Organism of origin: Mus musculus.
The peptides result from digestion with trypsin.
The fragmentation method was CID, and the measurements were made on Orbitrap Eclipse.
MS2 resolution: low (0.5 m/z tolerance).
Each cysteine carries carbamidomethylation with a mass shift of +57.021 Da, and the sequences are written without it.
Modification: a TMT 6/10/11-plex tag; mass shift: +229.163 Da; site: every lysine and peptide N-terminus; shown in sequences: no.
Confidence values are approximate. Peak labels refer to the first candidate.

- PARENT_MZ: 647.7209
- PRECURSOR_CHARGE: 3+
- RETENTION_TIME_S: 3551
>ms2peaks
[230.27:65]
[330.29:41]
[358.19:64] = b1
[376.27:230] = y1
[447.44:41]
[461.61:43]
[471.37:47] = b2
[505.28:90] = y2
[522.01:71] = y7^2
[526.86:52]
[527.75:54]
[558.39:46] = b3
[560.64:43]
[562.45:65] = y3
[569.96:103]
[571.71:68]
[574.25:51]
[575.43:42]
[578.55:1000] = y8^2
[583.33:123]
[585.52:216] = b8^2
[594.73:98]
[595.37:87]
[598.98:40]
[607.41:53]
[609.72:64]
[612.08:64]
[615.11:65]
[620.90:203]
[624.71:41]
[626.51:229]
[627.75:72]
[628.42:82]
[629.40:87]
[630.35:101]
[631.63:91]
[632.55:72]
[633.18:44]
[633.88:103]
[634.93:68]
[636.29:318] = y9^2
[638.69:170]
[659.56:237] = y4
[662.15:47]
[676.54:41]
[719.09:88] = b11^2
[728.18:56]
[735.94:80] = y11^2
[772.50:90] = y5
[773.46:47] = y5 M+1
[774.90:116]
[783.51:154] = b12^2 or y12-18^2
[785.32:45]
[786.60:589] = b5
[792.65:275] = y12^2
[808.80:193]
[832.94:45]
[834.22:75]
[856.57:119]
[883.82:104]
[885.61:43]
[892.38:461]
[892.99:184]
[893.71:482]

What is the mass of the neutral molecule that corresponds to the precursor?
(m/z − 1.00728) × 3 = 1940.141 Da.

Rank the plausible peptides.
QLSLDINRLPGEK
Confidence in the match: near certain
Other candidates: none in contention

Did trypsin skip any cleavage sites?
Count: 1. Location: after R8.

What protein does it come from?
Bromodomain-containing protein 3 (Brd3, Q8K2F0), residues 580 to 592.

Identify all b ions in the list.
b1, b2, b3, b5, b8 and b11.